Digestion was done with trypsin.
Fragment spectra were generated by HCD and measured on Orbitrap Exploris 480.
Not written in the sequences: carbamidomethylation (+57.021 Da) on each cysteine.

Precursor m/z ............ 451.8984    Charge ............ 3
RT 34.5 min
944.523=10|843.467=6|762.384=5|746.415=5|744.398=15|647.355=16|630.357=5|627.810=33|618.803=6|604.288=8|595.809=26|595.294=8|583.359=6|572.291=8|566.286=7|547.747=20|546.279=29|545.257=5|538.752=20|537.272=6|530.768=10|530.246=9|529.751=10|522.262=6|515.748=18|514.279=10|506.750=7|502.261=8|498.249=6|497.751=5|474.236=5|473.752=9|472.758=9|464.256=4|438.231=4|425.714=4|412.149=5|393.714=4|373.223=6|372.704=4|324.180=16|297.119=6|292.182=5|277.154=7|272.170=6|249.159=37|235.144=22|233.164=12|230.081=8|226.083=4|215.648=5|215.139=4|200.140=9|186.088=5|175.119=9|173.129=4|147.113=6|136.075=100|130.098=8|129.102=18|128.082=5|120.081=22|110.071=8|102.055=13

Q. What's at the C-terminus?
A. That is arginine (R).

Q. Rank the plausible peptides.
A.
  VYM[Oxidation]TVNKETPR	0.99

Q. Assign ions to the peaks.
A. y1 at 175.119 | y2 at 272.170 | y3 at 373.223 | y4 at 502.261 | y5 at 630.357 | y6 at 744.398 | y6^2+ at 372.704 | y7 at 843.467 | y8 at 944.523 | y8^2+ at 472.758 | y9^2+ at 546.279 | y10^2+ at 627.810 | y9-64^2+ at 514.279 | y9-18^2+ at 537.272 | y10-64^2+ at 595.809 | y10-18^2+ at 618.803 | a2 at 235.144 | imm E at 102.055 | imm Y at 136.075

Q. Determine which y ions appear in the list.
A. y1, y2, y3, y4, y5, y6, y7, y8, y9 and y10.

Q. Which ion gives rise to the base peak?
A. The peak at m/z 136.075 is the ion imm Y, which here means the immonium ion of tyrosine.